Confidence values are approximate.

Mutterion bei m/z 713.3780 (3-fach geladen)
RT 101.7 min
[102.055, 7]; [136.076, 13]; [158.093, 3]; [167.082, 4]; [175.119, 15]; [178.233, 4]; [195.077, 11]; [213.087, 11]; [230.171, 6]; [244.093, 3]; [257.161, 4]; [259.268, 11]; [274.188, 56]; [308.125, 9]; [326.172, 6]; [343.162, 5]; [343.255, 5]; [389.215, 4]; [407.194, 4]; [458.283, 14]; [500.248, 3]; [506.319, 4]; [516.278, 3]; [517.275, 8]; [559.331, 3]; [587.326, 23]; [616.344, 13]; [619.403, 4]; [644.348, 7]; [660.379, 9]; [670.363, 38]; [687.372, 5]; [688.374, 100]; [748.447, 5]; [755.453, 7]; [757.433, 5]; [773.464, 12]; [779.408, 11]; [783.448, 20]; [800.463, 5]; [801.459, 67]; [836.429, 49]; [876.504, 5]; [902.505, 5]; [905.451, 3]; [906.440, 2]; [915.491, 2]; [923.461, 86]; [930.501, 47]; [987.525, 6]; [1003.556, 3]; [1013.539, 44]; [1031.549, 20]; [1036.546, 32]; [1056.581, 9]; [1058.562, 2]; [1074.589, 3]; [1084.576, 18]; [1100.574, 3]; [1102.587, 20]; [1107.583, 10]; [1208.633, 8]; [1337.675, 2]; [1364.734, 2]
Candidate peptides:
1. (tmt)-IDETIETAISGYVQDVR (confidence 99%)
Mods: a TMT 6/10/11-plex tag on the N-terminus; Formula: C90[13C]4H153N22[15N]O33; Theoretical neutral mass: 2137.1106 Da; Bonds covered: 16 of 16; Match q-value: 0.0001; Protein: 3-methyl-2-oxobutanoate hydroxymethyltransferase (panB, P52996); Protein positions: 236-252; Protein's organism: Bacillus subtilis; Observed mass: 2137.112 Da; Stretches of unproven order: none
Fragment annotation: 102.055 imm(E), 136.076 imm(Y), 158.093 y1-NH3, 175.119 y1, 230.171 intact tag, 244.093 int. QD, 257.161 y2-NH3, 274.188 y2, 308.125 int. SGY, 343.162 int. VQD, 343.255 b1, 389.215 y3, 407.194 int. SGYV, 458.283 b2, 500.248 y4-NH3, 517.275 y4, 559.331 a3, 587.326 b3, 616.344 y5, 660.379 a4, 670.363 b4-H2O, 688.374 b4, 773.464 a5, 779.408 y6, 783.448 b5-H2O, 801.459 b5, 836.429 y7, 902.505 a6, 905.451 y8-H2O, 906.440 y8-NH3, 923.461 y8, 930.501 b6, 1003.556 a7, 1013.539 b7-H2O, 1031.549 b7, 1036.546 y9, 1074.589 a8, 1084.576 b8-H2O, 1102.587 b8, 1107.583 y10, 1208.633 y11, 1337.675 y12
Looks chimeric with: (tmt)-YLIEQYGGADGELAAALR, charge 3, m/z 713.71; its peaks: 506.319 b2, 619.403 b3, 748.447 b4, 800.463 y8, 876.504 b5, 915.491 y9, 1100.574 y12

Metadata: Taxonomy: Bacillus subtilis PY79. Conditions of this sample: strain: PY79; material: mature spores; extract: high pH reversed-phase peptide fraction; fraction: 3. The proteins were cleaved with trypsin. Acquisition was done on Orbitrap Fusion.